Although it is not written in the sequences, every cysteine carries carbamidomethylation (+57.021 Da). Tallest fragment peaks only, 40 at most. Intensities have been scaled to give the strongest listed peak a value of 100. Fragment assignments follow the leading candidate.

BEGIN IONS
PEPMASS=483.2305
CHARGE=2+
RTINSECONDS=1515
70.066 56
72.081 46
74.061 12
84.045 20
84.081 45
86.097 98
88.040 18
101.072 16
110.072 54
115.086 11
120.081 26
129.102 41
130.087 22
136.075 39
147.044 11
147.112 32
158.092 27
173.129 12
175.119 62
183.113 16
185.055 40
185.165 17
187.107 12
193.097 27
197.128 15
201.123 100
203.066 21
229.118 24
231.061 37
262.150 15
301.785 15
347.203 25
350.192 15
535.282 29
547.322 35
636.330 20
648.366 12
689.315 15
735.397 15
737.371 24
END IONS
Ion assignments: 175.119 is y1+; 347.203 is y3+; 547.322 is y5+; 648.366 is y6+; 735.397 is y7+; 231.061 is b2+; 158.092 is y1-NH3+; 88.040 is a1+; 203.066 is a2+; 74.061 is imm. T; 86.097 is imm. L/I
Suggested sequence: DDSTSLTAR (confidence 0.99)
Modifications: none
Molecular formula: C37H64N12O18
Calculated monoisotopic mass: 964.4462 Da
Precursor mass error: +0.3 ppm
Cleavages seen: 5 of 8
Taxon: Mus musculus
Measured neutral mass: 964.446 Da
Stretches of unproven order: S5-L6, T7-A8

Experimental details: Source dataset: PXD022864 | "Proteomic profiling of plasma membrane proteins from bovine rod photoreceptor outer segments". Species in the dataset: Bos taurus and Mus musculus. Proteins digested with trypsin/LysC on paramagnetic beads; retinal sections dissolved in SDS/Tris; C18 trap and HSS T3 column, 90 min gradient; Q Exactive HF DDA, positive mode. Sample conditions: material: retina serial section; section number: 3. Digestion enzyme: trypsin. How were the spectra acquired? On Q Exactive HF, using HCD.